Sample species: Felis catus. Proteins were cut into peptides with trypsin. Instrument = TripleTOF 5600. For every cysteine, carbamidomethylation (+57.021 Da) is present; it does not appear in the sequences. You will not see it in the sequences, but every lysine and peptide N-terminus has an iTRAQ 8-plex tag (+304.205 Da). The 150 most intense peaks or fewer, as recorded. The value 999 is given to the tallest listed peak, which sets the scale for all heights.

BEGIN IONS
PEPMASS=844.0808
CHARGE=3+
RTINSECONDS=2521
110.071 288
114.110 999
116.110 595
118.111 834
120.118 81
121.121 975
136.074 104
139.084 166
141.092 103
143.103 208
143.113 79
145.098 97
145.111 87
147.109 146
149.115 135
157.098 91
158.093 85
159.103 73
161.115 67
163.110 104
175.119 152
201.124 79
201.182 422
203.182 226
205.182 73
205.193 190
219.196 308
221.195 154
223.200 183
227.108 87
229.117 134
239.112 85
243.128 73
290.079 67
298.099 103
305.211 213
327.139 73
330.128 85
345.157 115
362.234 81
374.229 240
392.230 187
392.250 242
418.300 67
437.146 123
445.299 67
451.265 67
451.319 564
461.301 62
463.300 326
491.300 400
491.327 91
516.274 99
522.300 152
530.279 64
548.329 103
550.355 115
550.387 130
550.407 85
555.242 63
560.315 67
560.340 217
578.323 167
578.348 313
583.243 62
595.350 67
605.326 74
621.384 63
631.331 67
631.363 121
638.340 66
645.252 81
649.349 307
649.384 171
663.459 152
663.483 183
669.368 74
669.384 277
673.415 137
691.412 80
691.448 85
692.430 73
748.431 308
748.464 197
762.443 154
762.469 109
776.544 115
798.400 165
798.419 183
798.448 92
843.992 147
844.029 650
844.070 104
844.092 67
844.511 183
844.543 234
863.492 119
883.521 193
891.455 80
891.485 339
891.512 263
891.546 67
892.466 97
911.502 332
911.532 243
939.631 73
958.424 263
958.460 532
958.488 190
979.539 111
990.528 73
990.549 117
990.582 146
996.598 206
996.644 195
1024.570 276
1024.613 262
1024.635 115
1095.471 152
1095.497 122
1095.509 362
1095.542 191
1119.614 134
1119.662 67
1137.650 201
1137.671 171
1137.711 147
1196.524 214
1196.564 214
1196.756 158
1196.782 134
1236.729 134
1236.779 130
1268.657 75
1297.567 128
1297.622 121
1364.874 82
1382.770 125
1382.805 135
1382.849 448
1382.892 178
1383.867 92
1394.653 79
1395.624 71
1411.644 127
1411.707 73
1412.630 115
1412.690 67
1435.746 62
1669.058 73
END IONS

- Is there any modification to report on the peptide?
  The answer is no.

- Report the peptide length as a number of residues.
  Its length is 18 residues.

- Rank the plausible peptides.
  * WGTIEVENTTHCEFAYLR (99%)

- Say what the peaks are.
  imm(H) at 110.071 | tag reporter at 114.110 | tag reporter at 116.110 | tag reporter at 118.111 | tag reporter at 120.118 | tag reporter at 121.121 | imm(Y) at 136.074 | y1-NH3 at 158.093 | y1 at 175.119 | cleaved tag at 305.211 | y3 at 451.265 | a1 at 463.300 | b1 at 491.300 | y4 at 522.300 | b3-H2O at 631.363 | b3 at 649.349 | y5 at 669.384 | b4 at 762.443 | y6 at 798.419 | p^3 at 844.092 | a5 at 863.492 | b5 at 891.485 | y7 at 958.460 | b6 at 990.549 | y8 at 1095.509 | b7 at 1119.614 | y9 at 1196.564 | y10 at 1297.622 | y11 at 1411.644 | b10 at 1435.746

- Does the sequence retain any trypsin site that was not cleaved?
  Missed sites: 0.

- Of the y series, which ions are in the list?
  y1, y3, y4, y5, y6, y7, y8, y9, y10 and y11.